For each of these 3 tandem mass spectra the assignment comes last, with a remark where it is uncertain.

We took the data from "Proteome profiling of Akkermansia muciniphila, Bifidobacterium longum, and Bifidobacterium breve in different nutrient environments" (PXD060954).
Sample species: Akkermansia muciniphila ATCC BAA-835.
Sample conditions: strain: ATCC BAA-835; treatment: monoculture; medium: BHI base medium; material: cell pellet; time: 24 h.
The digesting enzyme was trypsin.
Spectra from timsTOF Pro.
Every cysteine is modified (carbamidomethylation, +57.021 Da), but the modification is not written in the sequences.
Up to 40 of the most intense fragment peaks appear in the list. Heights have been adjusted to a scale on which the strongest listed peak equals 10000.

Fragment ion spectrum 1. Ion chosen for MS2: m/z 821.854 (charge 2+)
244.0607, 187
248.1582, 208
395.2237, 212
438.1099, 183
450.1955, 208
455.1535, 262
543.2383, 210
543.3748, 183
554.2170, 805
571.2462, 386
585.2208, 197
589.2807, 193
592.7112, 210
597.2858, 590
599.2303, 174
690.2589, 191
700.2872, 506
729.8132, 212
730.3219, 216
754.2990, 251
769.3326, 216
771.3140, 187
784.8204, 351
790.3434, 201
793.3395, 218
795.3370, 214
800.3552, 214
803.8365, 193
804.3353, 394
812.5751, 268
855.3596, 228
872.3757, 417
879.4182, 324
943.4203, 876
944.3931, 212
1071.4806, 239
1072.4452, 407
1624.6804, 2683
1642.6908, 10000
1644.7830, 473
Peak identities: y2 at 248.16, y3 at 395.22, y5 at 597.29, y7 at 872.38, y8 at 943.42, y9 at 1072.45, y14^2 at 793.34, b6 at 571.25, b7 at 700.29, b8 at 771.31, y7-NH3 at 855.36, y8-CH4SO at 879.42, y14-NH3^2 at 784.82, b5-NH3 at 455.15, b6-NH3 at 554.22, b8-NH3 at 754.30, precursor at 1642.69
Candidate: GQGDNVEAQM(+15.99)SDFTK (firm, 99%)
Modifications: oxidation on M10
Measured neutral mass: 1641.693 Da

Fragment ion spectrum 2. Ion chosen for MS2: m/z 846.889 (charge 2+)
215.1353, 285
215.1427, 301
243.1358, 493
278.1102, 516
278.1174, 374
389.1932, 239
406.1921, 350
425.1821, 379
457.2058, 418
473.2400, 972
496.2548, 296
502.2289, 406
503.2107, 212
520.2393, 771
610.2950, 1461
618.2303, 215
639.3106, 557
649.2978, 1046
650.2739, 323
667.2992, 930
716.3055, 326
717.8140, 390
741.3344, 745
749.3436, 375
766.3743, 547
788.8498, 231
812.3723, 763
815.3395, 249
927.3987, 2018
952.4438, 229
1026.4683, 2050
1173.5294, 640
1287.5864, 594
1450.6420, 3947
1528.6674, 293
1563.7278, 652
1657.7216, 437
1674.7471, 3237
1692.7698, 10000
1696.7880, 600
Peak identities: y3 at 473.24, y4 at 610.30, y5 at 741.33, y6 at 812.37, y7 at 927.40, y8 at 1026.47, y9 at 1173.53, y10 at 1287.59, y11 at 1450.64, y12 at 1563.73, b2 at 243.14, b3 at 406.19, b4 at 520.24, b5 at 667.30, b6 at 766.37, b8 at 952.44, b4-H2O at 502.23, b4-NH3 at 503.21, b5-H2O at 649.30, b5-NH3 at 650.27, b6-NH3 at 749.34, b12-H2O at 1528.67, a2 at 215.14, a5 at 639.31, precursor at 1692.77, int YN at 278.11, int YNF at 425.18
Candidate: EIYNFVDAMHYYK (tentative, 60%); alternatively ELYNFVDAMHYYK (speculative, 35%)
Measured neutral mass: 1691.763 Da

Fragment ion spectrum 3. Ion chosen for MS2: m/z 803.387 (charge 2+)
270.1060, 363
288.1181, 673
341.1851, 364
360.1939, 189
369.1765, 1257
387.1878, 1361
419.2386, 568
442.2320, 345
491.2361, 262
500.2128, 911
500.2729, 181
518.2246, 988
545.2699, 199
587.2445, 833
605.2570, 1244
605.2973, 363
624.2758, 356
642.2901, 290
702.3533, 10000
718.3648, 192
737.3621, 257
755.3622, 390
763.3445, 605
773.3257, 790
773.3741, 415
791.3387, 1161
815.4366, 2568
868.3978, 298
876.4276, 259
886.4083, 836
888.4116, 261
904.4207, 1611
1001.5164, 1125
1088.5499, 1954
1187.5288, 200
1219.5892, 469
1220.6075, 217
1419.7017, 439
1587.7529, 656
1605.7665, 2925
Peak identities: y3 at 419.24, y5 at 605.30, y6 at 702.35, y7 at 815.44, y8 at 1001.52, y9 at 1088.55, y10 at 1219.59, y12 at 1419.70, b3 at 288.12, b4 at 387.19, b5 at 518.22, b6 at 605.26, b7 at 791.34, b8 at 904.42, b11 at 1187.53, b3-H2O at 270.11, b4-H2O at 369.18, b5-H2O at 500.21, b6-H2O at 587.24, b7-H2O at 773.33, b8-H2O at 886.41, a7 at 763.34, a8 at 876.43, precursor at 1605.77
Candidate: GETVMSWLPGEFPR (firm, 99%)
Modifications: none
Measured neutral mass: 1604.759 Da